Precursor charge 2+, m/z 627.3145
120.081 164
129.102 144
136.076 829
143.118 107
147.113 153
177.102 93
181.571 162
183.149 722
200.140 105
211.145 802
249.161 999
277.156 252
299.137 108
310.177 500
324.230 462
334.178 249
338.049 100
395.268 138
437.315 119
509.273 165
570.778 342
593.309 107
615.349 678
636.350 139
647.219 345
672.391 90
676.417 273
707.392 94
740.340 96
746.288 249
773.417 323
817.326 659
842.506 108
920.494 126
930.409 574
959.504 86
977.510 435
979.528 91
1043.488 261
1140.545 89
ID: LPLLAVC[+119.0041]DYK
Estimated confidence: 0.90
Mods: cysteinylation on C7
Monoisotopic mass: 1252.6196 Da
Precursor mass error: -4.1 ppm
Share of listed intensity explained: 56%
Source protein: Plectin (PLEC, Q15149)
Location: 944-953
Measured neutral mass: 1252.614 Da
Residues the ladder does not order: C7-D8
Peak assignments: 129.102 (y1-H2O), 136.076 (imm(Y)), 147.113 (y1), 183.149 (a2), 211.145 (b2), 310.177 (y2), 324.230 (b3), 338.049 (int. C[+119.0041]D), 395.268 (int. PLLA), 437.315 (b4), 570.778 (y9^2), 647.219 (y4), 746.288 (y5), 817.326 (y6), 930.409 (y7), 1043.488 (y8), 1140.545 (y9)

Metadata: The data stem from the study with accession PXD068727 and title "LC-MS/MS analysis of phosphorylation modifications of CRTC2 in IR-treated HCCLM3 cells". The sample comes from Homo sapiens. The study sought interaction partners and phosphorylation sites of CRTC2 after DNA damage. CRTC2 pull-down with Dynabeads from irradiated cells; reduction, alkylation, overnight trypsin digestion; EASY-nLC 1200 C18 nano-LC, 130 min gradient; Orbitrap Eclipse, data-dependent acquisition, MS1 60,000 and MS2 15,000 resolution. Sample details: strain: HCCLM3; material: cells; treatment: ionizing irradiation; extract: CRTC2 pull-down, tryptic digest. Digestion was done with trypsin. Fragmentation by HCD; spectra measured on Orbitrap Eclipse.